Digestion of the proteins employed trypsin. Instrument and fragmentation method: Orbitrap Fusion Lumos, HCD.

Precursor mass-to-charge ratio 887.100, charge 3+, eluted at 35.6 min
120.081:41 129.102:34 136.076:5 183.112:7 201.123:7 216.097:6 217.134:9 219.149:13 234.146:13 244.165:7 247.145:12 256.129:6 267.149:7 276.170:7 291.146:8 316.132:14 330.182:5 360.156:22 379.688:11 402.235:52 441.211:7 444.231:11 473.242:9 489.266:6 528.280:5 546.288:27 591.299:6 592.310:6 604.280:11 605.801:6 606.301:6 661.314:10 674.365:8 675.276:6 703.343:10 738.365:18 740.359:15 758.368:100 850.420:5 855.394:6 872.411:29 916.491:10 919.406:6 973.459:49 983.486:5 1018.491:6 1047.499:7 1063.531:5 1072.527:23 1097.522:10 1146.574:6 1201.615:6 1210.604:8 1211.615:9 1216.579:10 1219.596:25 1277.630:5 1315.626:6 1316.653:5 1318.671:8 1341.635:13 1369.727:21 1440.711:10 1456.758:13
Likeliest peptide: FFKPAM[+15.9949]PFDLMVFVTNPDGSPASK
Assignment confidence: almost certain, 99%
Molecular formula: C124H183N27O34S2
Calculated mass: 2658.2862 Da
Matched intensity: 78%
Cleavages seen: 14 of 23
Precursor neutral mass: 2658.278 Da
Fragment annotation:
120.081 imm(F)
129.102 y1-H2O
183.112 internal-VT-H2O
201.123 internal-VT
216.097 internal-TN
219.149 internal-VF-CO
234.146 y2
247.145 internal-VF
256.129 internal-SPA
267.149 a2
276.170 internal-FK
316.132 internal-PAM[+15.9949]
360.156 internal-PFD
379.688 y8 2+
402.235 y4
444.231 internal-KPAM[+15.9949]
473.242 internal-PFDL
489.266 y5
528.280 y6-H2O
546.288 y6
604.280 internal-PFDLM
605.801 b10 2+
606.301 b10 2+ M+1
661.314 y7
674.365 b6-CH4SO
675.276 internal-PAM[+15.9949]PFD
738.365 b6
740.359 y8-H2O
758.368 y8
872.411 y9
973.459 y10
1072.527 y11
1097.522 b9
1210.604 b10
1211.615 b10 M+1
1219.596 y12
1318.671 y13
1341.635 b11
1440.711 b12